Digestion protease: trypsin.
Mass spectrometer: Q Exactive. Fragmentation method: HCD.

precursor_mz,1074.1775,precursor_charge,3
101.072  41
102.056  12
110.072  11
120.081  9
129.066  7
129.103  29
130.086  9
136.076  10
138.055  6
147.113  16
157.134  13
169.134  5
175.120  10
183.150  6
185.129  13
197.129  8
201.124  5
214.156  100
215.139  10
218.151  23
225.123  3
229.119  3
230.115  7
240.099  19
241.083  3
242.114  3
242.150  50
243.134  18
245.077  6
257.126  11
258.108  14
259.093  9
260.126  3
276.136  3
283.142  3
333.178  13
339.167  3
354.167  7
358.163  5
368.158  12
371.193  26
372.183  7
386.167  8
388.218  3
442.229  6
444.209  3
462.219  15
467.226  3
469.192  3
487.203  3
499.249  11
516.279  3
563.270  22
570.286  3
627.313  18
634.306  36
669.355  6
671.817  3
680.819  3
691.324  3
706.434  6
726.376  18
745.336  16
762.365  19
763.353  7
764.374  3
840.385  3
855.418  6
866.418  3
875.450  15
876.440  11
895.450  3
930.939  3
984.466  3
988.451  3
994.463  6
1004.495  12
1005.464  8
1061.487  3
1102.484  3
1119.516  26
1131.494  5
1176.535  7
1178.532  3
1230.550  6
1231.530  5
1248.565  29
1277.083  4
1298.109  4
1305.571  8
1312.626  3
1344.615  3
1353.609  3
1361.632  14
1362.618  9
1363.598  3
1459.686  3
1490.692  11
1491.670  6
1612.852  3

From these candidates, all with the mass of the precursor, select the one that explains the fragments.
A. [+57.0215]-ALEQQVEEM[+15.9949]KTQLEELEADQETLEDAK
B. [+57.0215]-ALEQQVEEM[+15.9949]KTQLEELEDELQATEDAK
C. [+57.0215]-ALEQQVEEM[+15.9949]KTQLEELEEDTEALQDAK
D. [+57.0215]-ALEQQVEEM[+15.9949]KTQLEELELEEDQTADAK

Answer: B
Matches among the b and y ions: 20 for A, 24 for B, 19 for C and 18 for D.

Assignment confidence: probable
Peak assignments: 214.16 (a2), 242.15 (b2), 101.07 (a1), 634.31 (y6), 1248.57 (y11), 129.10 (y1-H2O), 1119.52 (y10), 371.19 (b3), 218.15 (y2), 563.27 (y5), 240.10 (int. EQ-H2O), 762.37 (y7), 243.13 (int. LE), 726.38 (b6), 627.31 (b5), 147.11 (y1), 745.34 (y7-NH3), 462.22 (y4), 875.45 (y8), 258.11 (int. EQ), 1361.63 (y12), 333.18 (y3), 1004.50 (y9), 102.06 (imm E), 368.16 (int. EQQ-H2O), 257.13 (int. QQ), 499.25 (b4), 1490.69 (y13), 215.14 (int. LE-CO), 259.09 (int. EE), 130.09 (y1-NH3), 386.17 (int. EQQ), 129.07 (b1), 230.12 (int. TQ), 855.42 (b7), 245.08 (int. ED), 1230.55 (y11-H2O), 442.23 (int. ELQA), 358.16 (int. VEE), 1131.49 (b9), 201.12 (y2-NH3), 1231.53 (y11-NH3), 225.12 (int. LE-H2O), 680.82 (b11²⁺), 671.82 (b11-H2O²⁺), 241.08 (int. EE-H2O), 229.12 (int. VE), 444.21 (y4-H2O), 1344.62 (y12-NH3), 930.94 (y16²⁺), 487.20 (int. ELED), 984.47 (b8), 276.14 (int. M[+15.9949]K), 1102.48 (y10-NH3)